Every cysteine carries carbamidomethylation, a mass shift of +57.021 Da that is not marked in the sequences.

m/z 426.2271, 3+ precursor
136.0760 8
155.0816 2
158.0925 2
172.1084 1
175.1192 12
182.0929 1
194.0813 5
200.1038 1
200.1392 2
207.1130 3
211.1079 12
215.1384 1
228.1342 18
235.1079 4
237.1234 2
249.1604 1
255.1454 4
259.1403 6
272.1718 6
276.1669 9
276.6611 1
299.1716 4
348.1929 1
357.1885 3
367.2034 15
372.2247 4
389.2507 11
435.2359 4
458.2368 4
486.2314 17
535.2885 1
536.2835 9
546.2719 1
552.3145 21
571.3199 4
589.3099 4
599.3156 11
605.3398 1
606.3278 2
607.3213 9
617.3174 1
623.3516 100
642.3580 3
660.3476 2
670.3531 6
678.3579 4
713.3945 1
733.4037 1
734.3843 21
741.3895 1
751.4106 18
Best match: RAEELAATYPR 99%
Chemical formula: C55H89N17O18
Calculated mass: 1275.6571 Da
Precursor error: +1.8 ppm
Bonds covered: 8 of 10
Residues whose order the peaks leave open: R1-E3
Peaks accounted for: 136.0760 imm(Y); 158.0925 y1-NH3; 175.1192 y1; 235.1079 b4-NH3^2+; 255.1454 y2-NH3; 272.1718 y2; 357.1885 b3; 435.2359 y3; 458.2368 a4; 486.2314 b4; 536.2835 y4; 571.3199 a5; 589.3099 y5-H2O; 599.3156 b5; 607.3213 y5; 642.3580 a6; 660.3476 y6-H2O; 670.3531 b6; 678.3579 y6; 713.3945 a7; 741.3895 b7

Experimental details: The analysed material came from Moorella thermoacetica ATCC 39073. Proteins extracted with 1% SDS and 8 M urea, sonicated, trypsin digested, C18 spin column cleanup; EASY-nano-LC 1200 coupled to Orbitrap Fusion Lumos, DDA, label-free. The proteins were cleaved with trypsin. Setup: Orbitrap Fusion Lumos, HCD.